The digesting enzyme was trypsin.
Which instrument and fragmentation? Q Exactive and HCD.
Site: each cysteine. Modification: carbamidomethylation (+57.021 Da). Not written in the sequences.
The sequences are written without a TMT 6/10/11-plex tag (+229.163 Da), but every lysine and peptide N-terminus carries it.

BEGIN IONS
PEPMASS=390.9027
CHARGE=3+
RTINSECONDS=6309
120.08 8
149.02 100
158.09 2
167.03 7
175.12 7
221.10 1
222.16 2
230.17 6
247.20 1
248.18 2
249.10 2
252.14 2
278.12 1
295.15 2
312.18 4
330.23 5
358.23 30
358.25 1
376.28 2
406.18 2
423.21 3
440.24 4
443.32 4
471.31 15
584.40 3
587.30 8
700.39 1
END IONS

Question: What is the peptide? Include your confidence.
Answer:
1) QILFQHR | very high

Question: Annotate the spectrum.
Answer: b1 358.23 | b2 471.31 | imm. F 120.08 | y4 587.30 | y1 175.12 | cleaved tag 230.17 | a1 330.23 | y3 440.24 | a2 443.32 | y2 312.18 | b3 584.40 | y3-NH3 423.21 | y2-NH3 295.15 | y1-NH3 158.09 | y5 700.39